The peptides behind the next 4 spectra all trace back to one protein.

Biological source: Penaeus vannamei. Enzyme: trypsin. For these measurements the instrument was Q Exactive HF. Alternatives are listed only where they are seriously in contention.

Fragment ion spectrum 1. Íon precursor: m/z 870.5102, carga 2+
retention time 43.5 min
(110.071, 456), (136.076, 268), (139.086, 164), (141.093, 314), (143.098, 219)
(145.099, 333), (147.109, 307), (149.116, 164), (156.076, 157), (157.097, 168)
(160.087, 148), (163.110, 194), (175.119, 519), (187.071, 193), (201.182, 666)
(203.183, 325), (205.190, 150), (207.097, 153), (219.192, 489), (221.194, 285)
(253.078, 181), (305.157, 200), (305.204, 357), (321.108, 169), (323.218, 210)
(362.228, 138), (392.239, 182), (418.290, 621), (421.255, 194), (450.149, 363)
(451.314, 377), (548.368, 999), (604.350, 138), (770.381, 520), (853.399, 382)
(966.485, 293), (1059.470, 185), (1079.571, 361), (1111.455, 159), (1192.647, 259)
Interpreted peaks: y1 +K[iTRAQ8plex] at 451.314, y2 +P at 548.368, b1 +[iTRAQ8plex]-S at 392.239, b5 at 853.399, b6 +I at 966.485, b7 +L at 1079.571, b8 +I at 1192.647
Peptide: [iTRAQ8plex]-SSEMNILIPK[iTRAQ8plex] (secure, 99%)

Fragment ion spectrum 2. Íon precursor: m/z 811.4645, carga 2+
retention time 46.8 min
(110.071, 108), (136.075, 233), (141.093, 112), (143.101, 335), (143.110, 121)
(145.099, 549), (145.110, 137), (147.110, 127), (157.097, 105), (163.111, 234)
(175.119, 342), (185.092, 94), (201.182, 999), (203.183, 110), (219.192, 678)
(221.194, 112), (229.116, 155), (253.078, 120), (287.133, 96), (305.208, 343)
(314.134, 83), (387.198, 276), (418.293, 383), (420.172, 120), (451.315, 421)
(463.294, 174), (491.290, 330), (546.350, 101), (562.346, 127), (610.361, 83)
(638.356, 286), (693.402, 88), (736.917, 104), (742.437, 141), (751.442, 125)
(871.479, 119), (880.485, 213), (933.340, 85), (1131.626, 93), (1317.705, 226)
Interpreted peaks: y1 +K[iTRAQ8plex] at 451.315, y3 +YQ at 742.437, y4 +E at 871.479, y6 +FI at 1131.626, b1 +[iTRAQ8plex]-W at 491.290, b2 +F at 638.356, b3 +I at 751.442, b4 +E at 880.485, y2-NH3 at 562.346, a1 at 463.294, a2 at 610.361, immonium Y at 136.075
Peptide: [iTRAQ8plex]-WFIEYQK[iTRAQ8plex] (secure, 99%)

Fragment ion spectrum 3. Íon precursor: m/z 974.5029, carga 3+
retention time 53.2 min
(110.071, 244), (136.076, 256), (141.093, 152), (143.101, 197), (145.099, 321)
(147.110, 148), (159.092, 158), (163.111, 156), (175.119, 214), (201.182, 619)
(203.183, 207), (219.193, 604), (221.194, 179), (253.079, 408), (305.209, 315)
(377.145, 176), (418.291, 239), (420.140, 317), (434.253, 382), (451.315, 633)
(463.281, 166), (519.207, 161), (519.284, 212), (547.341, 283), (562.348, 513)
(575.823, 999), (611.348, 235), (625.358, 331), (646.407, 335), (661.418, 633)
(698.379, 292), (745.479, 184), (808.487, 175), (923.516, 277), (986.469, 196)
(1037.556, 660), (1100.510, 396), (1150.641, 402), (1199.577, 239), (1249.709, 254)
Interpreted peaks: y1 +K[iTRAQ8plex] at 451.315, y2 +C[Carbamidomethyl] at 611.348, y3 +S at 698.379, y5 +C[Carbamidomethyl]Q at 986.469, y6 +N at 1100.510, y7 +V at 1199.577, b2 +[iTRAQ8plex]-SA at 463.281, b3 +V at 562.348, b4 +V at 661.418, b5 +F at 808.487, b6 +D at 923.516, b7 +N at 1037.556, b8 +L at 1150.641, b9 +V at 1249.709, int(FDN) at 377.145
Peptide: [iTRAQ8plex]-SAVVFDNLVSSAEVVNC[Carbamidomethyl]QSC[Carbamidomethyl]K[iTRAQ8plex] (secure, 99%)

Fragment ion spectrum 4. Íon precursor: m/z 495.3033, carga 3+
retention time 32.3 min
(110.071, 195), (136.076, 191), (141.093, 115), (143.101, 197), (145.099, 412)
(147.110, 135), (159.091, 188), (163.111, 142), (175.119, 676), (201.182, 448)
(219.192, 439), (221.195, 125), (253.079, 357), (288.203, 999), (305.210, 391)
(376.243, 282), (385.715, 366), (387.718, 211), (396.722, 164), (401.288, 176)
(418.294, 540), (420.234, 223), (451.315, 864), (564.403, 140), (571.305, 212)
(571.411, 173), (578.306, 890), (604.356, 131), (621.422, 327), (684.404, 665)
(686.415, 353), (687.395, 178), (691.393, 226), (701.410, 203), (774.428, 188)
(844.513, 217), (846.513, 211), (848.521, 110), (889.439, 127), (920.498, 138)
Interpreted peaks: y1 +K[iTRAQ8plex] at 451.315, y2 +L at 564.403, y3 +G at 621.422, b3 +[iTRAQ8plex]-GTD at 578.306, b4 +I at 691.393, b7 +TAG at 920.498, b5-H2O at 774.428, whole tag at 305.210
Peptide: [iTRAQ8plex]-GTDITAGLK[iTRAQ8plex] (secure, 99%)

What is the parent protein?
Adenylyl cyclase-associated protein (C7M84_004819, A0A3R7PMB6).

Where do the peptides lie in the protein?
GTDITAGLK (319-327), WFIEYQK (395-401), SAVVFDNLVSSAEVVNCQSCK (444-464), SSEMNILIPK (500-509).

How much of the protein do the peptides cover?
They account for 47 of the protein's 541 residues (9%).